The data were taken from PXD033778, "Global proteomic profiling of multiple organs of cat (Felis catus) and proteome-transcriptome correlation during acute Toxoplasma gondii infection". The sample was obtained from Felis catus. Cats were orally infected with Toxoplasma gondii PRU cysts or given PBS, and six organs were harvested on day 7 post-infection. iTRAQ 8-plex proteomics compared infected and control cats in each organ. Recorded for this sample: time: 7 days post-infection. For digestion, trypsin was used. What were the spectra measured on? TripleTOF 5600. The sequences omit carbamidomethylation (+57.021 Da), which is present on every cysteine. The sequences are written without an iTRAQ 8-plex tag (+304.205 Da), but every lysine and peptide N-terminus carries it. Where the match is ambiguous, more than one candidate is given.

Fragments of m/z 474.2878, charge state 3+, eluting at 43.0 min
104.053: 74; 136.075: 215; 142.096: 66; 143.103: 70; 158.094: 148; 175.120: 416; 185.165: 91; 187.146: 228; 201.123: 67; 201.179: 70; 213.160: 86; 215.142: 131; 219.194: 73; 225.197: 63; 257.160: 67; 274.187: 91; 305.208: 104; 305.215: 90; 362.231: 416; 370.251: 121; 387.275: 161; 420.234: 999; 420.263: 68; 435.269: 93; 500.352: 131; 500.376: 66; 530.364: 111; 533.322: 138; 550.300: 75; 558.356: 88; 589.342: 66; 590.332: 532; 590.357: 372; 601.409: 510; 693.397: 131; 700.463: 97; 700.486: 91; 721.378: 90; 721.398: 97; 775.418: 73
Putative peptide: DLGMVTILVR (confidence 0.99)
Residues whose order the peaks leave open: none
Identified fragments: 175.120 (y1), 274.187 (y2), 387.275 (y3), 500.352 (y4), 601.409 (y5), 700.463 (y6), 420.234 (b1), 533.322 (b2), 590.357 (b3), 721.378 (b4), 158.094 (y1-NH3), 257.160 (y2-NH3), 370.251 (y3-NH3), 185.165 (LV-CO internal), 201.123 (VT internal), 213.160 (LV internal), 104.053 (immonium M), 305.215 (intact tag)